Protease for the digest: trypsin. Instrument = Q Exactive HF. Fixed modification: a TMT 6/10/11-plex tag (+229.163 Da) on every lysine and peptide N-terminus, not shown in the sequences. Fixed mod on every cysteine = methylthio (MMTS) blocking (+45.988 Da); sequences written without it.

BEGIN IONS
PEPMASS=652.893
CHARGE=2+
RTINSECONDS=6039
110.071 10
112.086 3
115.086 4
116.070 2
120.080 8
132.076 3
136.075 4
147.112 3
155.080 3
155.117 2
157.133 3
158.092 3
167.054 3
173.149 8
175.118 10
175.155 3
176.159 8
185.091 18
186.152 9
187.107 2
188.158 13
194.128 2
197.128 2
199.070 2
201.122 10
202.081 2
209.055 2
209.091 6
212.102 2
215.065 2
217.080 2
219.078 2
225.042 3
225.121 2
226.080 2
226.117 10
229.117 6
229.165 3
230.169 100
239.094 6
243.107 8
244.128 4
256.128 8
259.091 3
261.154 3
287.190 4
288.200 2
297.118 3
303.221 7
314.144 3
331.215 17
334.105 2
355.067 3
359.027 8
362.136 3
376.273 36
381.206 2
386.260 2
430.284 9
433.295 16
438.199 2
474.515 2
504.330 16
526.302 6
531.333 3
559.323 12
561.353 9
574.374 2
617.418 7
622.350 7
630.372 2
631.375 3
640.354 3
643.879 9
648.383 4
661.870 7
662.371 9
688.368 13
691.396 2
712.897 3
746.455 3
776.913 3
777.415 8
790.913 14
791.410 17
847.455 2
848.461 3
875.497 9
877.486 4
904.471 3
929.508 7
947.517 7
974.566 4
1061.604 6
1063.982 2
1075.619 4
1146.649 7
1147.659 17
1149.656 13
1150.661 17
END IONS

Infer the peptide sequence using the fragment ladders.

Precursor neutral mass is 1303.771 Da (m/z 652.893, charge state 2+).

y series, read from the C-terminus, beginning at water plus a proton (19.018):
y1 376.273: +357.255 = K(+229.16)
y2 504.330: +128.057 = Q
y3 617.418: +113.088 = L/I
y4 746.455: +129.037 = E
y5 875.497: +129.042 = E
y6 974.566: +99.069 = V
Step from the last y ion to MH+: 330.21 = T with the terminal +229.16

Reading from the N-terminal end, the b series starts at a proton (1.007):
b1 331.215: +330.208 = T with the terminal +229.16
b2 430.284: +99.069 = V
b3 559.323: +129.039 = E
b4 688.368: +129.045 = E
b6 929.508: +241.140 = a mass that would fit L/I + Q
Difference between MH+ less water and the last b ion: 357.26 = K(+229.16)

The assignment is TVEELQK, and calculation gives its mass as 1303.775 Da. Caveat: nothing in these steps tells L from I.

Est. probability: 0.99
Assigned peaks: 376.273 y1 | 504.330 y2 | 617.418 y3 | 746.455 y4 | 875.497 y5 | 974.566 y6 | 331.215 b1 | 430.284 b2 | 559.323 b3 | 688.368 b4 | 929.508 b6 | 303.221 a1 | 531.333 a3 | 643.879 precursor-H2O 2+ | 230.169 intact tag